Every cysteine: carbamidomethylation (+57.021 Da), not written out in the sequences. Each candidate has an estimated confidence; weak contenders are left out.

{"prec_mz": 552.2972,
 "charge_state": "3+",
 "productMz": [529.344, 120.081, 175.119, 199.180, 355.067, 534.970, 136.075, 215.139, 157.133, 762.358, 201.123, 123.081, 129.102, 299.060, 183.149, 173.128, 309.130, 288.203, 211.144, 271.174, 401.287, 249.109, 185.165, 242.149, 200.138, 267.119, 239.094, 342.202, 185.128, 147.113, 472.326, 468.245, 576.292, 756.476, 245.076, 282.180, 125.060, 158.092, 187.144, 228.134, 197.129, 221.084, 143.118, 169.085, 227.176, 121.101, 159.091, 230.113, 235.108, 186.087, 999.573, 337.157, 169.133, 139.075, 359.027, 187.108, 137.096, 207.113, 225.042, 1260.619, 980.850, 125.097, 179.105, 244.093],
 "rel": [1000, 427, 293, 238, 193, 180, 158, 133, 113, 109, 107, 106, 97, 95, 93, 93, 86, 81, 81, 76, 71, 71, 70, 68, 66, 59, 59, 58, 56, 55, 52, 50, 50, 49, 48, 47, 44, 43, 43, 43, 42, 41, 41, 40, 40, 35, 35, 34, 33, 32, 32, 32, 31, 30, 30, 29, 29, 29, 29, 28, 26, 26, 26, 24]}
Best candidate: ILDEGQAGDNIGALLR
Match confidence: near certain
Modifications: none
Elemental formula: C70H119N21O25
Explained intensity: 37%
Precursor neutral mass: 1653.870 Da
Residues the ladder does not order: E4-D9, N10-I11
Labelled peaks:
- 175.12: y1 +R
- 288.20: y2 +L
- 401.29: y3 +L
- 472.33: y4 +A
- 529.34: y5 +G
- 756.48: y7 +NI
- 227.18: b2 +IL
- 342.20: b3 +D
- 158.09: y1-NH3
- 271.17: y2-NH3
- 199.18: a2
- 242.15: IGA internal
- 244.09: AGD internal

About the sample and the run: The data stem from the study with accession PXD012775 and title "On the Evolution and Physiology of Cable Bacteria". Sample source (organism): Candidatus Electronema. Experimental condition: material: freshwater sediment enrichment lysate. The sample was digested using trypsin. The data come from Q Exactive. Note that fragments of known charge are reported as if singly charged.